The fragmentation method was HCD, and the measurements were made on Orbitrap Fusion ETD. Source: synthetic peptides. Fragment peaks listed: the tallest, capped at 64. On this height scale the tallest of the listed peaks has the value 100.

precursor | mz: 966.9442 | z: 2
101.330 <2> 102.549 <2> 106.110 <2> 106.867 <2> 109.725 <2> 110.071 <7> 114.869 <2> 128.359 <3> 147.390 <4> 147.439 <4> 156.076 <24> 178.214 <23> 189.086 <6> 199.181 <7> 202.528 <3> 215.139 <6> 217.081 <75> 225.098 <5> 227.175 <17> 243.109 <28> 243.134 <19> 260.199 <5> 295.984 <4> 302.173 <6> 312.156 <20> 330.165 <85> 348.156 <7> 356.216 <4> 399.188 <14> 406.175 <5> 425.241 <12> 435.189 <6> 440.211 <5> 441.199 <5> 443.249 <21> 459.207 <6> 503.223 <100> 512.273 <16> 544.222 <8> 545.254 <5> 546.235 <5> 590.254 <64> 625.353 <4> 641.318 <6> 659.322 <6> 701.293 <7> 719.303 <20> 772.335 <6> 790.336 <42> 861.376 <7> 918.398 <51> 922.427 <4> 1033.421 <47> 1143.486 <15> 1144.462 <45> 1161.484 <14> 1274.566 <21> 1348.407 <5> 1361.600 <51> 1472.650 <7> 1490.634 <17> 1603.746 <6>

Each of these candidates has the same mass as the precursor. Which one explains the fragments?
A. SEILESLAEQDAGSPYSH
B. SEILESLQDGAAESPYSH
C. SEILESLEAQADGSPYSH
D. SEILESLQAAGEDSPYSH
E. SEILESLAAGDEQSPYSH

Chosen: B (SEILESLQDGAAESPYSH).

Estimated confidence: very high, 99%
Ions assigned: Imm-H (110.071), y(1) (156.076), a(2) (189.086), int IL-CO (199.181), int EI-CO (215.139), b(2) (217.081), y(2)-H2O (225.098), int IL (227.175), y(2) (243.109), int EI (243.134), a(3) (302.173), b(3)-H2O (312.156), b(3) (330.165), int SPY (348.156), int EIL (356.216), y(3) (406.175), b(4)-H2O (425.241), int SPYS (435.189), b(4) (443.249), y(4) (503.223), y(5) (590.254), b(6)-H2O (641.318), b(6) (659.322), y(6)-H2O (701.293), y(6) (719.303), y(7)-H2O (772.335), y(7) (790.336), y(8) (861.376), y(9) (918.398), y(10) (1033.421), y(11)-H2O (1143.486), y(11)-NH3 (1144.462), y(11) (1161.484), y(12) (1274.566), y(13) (1361.600), y(14)-H2O (1472.650), y(14) (1490.634), y(15) (1603.746)